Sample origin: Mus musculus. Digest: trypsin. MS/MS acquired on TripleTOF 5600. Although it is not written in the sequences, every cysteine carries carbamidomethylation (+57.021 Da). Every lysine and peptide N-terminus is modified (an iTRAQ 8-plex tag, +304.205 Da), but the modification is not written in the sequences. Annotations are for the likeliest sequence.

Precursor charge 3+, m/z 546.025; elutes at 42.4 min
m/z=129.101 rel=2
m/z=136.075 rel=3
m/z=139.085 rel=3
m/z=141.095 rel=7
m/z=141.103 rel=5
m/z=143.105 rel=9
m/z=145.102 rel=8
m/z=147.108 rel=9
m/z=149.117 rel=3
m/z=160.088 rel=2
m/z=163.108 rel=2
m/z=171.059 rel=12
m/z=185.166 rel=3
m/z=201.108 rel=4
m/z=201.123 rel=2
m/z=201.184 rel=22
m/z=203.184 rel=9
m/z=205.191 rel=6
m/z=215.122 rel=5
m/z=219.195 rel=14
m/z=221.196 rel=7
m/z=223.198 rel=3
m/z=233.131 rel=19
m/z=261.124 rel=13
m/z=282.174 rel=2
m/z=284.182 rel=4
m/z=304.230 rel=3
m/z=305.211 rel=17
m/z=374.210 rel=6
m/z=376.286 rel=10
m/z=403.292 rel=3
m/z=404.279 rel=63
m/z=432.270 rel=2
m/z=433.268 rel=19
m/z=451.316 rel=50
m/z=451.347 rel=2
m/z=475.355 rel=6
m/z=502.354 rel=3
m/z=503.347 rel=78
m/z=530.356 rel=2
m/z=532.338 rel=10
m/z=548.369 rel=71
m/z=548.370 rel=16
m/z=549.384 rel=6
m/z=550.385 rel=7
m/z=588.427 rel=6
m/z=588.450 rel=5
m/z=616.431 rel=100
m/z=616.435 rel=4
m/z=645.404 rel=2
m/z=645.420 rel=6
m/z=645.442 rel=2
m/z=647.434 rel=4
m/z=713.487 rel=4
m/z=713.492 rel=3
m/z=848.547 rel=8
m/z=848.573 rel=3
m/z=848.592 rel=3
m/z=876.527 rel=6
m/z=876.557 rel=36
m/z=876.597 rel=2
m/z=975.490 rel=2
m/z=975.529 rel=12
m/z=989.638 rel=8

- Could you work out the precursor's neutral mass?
  The m/z less the proton mass (1.00728), all multiplied by 3, is 1635.053 Da.

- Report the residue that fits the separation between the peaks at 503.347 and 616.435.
  Taking the difference yields 113.088, in agreement with leucine or isoleucine (L/I), residue mass 113.084.

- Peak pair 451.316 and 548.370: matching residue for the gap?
  It works out to 97.054, which fits proline (P) (residue mass 97.053).

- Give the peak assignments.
  y1	451.32
y2	548.37
y3	647.43
b1	404.28
b2	503.35
b3	616.44
b4	713.49
b5	876.56
b6	989.64
y2-18	530.36
a1	376.29
a2	475.36
a3	588.45
int(LPY)	374.21
imm. Y	136.08
whole tag	305.21

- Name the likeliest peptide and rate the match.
  #1 VVLPYLVPK (0.99)

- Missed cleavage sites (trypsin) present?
  None present.

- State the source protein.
  Stalled ribosome sensor GCN1 (Gcn1, E9PVA8), residues 2075 to 2083.

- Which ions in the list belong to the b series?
  b1, b2, b3, b4, b5 and b6.

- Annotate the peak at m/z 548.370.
  The ion y2 accounts for m/z 548.370: the last 2 residues (PK), charge 1+.